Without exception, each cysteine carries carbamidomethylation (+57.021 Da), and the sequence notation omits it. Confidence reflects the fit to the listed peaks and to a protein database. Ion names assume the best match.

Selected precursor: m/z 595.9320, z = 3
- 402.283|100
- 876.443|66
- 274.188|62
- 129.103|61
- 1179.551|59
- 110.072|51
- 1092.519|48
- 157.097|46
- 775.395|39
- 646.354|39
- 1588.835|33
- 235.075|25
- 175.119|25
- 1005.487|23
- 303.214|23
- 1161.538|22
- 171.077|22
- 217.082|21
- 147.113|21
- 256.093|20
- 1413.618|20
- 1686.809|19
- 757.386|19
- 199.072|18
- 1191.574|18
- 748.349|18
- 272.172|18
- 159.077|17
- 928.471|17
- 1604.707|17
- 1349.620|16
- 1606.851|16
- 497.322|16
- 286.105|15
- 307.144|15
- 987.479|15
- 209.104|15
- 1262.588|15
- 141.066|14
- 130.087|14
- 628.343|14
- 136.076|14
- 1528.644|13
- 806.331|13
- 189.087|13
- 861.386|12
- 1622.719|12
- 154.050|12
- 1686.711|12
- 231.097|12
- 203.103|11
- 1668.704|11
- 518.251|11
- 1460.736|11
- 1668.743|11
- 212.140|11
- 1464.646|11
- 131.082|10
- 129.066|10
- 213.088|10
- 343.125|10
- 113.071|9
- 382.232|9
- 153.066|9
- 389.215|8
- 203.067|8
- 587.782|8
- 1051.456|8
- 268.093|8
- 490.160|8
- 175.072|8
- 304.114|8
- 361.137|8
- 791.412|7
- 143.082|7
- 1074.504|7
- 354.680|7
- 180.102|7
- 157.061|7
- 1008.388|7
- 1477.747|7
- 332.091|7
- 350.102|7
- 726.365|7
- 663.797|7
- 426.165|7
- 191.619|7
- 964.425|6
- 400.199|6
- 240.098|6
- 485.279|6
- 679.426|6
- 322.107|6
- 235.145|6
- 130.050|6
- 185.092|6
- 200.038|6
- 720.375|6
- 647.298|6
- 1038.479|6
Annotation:
a(2): 129.103
y(1)-NH3: 130.087
int(GT-CO): 131.082
int(GT-H2O): 141.066
y(1): 147.113
int(SS-H2O): 157.061
b(2): 157.097
int(GT): 159.077
int(SS): 175.072
int(TD-CO): 189.087
int(TD-H2O): 199.072
int(DS): 203.067
int(ET-CO): 203.103
int(ET-H2O): 213.088
int(TD): 217.082
int(ET): 231.097
int(SM[+15.9949]): 235.075
int(TDS-H2O): 286.105
y(2): 303.214
int(TDS): 304.114
int(SM[+15.9949]S): 322.107
int(DSM[+15.9949]-H2O): 332.091
int(DSM[+15.9949]): 350.102
int(GTDS): 361.137
y(3): 402.283
y(5)-H2O: 628.343
y(5): 646.354
y(11)^2+: 663.797
y(6)-H2O: 757.386
y(6): 775.395
y(7): 876.443
y(8)-H2O: 987.479
y(8): 1005.487
y(9)-H2O: 1074.504
y(9): 1092.519
y(10)-H2O: 1161.538
y(10): 1179.551
y(11)-CH4SO: 1262.588
y(12)-CH4SO: 1349.620
y(12): 1413.618
y(13)-CH4SO: 1464.646
y(13): 1528.644
y(15)-CH4SO: 1622.719
y(15)-H2O: 1668.704
y(15): 1686.711
Assignment: VGTDSM[+15.9949]SSETEEDVRK (confident, 99%)
Calculated monoisotopic mass: 1784.7734 Da | Share of listed intensity explained: 58% | Bonds covered: 14 of 15 | Measured neutral mass: 1784.774 Da | Residues the ladder does not order: E12-D13

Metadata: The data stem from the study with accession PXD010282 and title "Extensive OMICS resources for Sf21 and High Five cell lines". Organisms in this study: Spodoptera frugiperda and Trichoplusia ni. Recorded for this sample: strain: Sf21; material: cells; extract: tryptic peptides, high pH reversed-phase prefractionated; method: MaxQuant Andromeda peak list, HCD FTMS. Proteolytic enzyme: trypsin. Multiply charged fragments may be listed at their singly charged m/z, since the data were charge-deconvoluted.